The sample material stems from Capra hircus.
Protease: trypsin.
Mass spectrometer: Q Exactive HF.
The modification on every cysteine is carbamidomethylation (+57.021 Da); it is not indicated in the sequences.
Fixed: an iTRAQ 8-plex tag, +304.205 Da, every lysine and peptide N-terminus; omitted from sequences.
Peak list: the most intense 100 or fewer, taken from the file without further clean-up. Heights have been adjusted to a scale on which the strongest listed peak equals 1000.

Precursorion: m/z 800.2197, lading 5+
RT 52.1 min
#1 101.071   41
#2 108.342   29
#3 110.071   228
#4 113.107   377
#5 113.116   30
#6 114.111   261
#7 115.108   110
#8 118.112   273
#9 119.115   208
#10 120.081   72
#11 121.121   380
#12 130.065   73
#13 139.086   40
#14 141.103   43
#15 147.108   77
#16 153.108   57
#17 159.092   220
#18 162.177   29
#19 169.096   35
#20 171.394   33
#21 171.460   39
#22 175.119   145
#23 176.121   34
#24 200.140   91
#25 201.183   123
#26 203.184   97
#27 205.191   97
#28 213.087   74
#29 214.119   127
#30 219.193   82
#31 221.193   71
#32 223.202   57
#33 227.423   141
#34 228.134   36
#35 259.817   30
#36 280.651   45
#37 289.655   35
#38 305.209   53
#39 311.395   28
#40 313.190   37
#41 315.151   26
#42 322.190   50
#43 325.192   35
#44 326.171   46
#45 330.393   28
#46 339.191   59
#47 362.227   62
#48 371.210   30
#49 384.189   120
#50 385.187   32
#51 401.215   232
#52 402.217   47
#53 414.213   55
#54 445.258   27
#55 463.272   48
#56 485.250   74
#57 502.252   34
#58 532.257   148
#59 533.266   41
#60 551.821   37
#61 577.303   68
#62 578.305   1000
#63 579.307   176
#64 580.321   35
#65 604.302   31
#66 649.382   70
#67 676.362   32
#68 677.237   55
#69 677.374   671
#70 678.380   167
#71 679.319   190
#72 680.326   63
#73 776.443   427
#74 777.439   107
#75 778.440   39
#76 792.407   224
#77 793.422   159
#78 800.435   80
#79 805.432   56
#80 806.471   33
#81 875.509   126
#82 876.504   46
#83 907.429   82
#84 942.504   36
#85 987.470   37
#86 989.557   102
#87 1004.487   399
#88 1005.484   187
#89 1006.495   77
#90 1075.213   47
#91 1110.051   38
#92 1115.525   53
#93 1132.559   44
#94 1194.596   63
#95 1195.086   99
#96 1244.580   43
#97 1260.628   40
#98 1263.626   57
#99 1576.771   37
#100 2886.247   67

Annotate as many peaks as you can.
immonium Q = 101.07 | immonium H = 110.07 | reporter = 113.11 | reporter = 113.12 | reporter = 114.11 | reporter = 115.11 | reporter = 118.11 | reporter = 119.12 | reporter = 121.12 | immonium W = 159.09 | y1 = 175.12 | y1 iso1 = 176.12 | int(NL-28) = 200.14 | int(PD) = 213.09 | int(VN) = 214.12 | int(NL) = 228.13 | int(VVN) = 313.19 | int(ALH) = 322.19 | int(PDL) = 326.17 | b1 = 362.23 | int(LWA) = 371.21 | y3-17 = 384.19 | y3 = 401.22 | y3 iso1 = 402.22 | int(NLW) = 414.21 | int(NLWA) = 485.25 | int(LHHN) = 502.25 | y4 = 532.26 | b3 = 578.31 | b3 iso1 = 579.31 | a4 = 649.38 | b4 = 677.37 | b4 iso1 = 678.38 | y5 = 679.32 | y5 iso1 = 680.33 | b5 = 776.44 | b5 iso1 = 777.44 | b5 iso2 = 778.44 | y6 = 792.41 | int(NEKE) = 805.43 | b6 = 875.51 | y7 = 907.43 | y8-17 = 987.47 | b7 = 989.56 | y8 = 1004.49 | y8 iso1 = 1005.48 | y8 iso2 = 1006.50 | y9-17 = 1115.53 | y9 = 1132.56 | y16^2 = 1194.60 | y10 = 1260.63

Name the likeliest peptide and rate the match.
GTDVVVNLWALHHNEKEWQQPDLFMPER (99%)

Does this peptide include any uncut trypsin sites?
The count is 1, after K16.

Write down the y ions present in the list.
y1, y3, y4, y5, y6, y7, y8, y9, y10 and y16.

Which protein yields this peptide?
Steroid 17-alpha-hydroxylase/17,20 lyase (CYP17A1, Q9N0U7), residues 389 to 416; it is shared, with other genes numbering 2.

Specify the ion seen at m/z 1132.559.
What appears at m/z 1132.559 is y9, namely the last 9 residues (QPDLFMPER), charge 1+.